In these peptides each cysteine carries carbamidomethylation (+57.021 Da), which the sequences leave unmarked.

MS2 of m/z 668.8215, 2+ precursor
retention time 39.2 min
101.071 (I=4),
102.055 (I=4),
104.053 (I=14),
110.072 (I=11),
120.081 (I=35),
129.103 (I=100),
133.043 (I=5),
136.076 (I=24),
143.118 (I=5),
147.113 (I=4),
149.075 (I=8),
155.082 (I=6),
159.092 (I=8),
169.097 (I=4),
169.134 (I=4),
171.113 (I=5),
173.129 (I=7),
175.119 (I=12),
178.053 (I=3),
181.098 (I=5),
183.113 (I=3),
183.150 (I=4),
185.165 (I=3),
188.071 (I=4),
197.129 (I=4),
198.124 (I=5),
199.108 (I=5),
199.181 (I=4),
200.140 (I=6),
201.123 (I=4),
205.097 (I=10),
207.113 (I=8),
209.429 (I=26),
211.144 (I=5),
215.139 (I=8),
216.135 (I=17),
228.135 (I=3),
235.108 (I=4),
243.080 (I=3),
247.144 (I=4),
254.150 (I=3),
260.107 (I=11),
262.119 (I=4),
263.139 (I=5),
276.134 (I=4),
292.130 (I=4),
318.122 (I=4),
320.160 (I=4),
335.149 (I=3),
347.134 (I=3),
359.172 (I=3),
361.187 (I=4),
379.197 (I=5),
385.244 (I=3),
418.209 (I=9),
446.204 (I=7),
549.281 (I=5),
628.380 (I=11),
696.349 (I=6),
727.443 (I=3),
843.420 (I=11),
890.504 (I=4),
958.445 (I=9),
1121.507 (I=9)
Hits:
  SKYDFFTICR (high)
Modifications: only the fixed ones
Backbone bonds with an ion: 7 of 9
Precursor neutral mass: 1335.628 Da
Order not fixed by the main ion series: S1-K2, T7-I8
Assigned peaks:
  120.08 imm. F
  136.08 imm. Y
  216.14 b(2)
  175.12 y(1)
  843.42 y(6)
  1121.51 y(8)
  958.45 y(7)
  696.35 y(5)
  199.11 b(2)-NH3
  549.28 y(4)
  198.12 b(2)-H2O
  379.20 b(3)
  133.04 imm. C(cam)
  318.12 y(2)-NH3
  361.19 b(3)-H2O
  335.15 y(2)

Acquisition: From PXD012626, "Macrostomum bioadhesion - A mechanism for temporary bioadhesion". The sample was obtained from Macrostomum lignano. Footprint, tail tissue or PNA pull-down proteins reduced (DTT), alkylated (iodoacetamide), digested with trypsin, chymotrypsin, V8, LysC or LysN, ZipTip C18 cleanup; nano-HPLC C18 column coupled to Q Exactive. Sample details: strain: DV1. Digested with trypsin. Mass spectrometer: Q Exactive. Fragmentation method: HCD.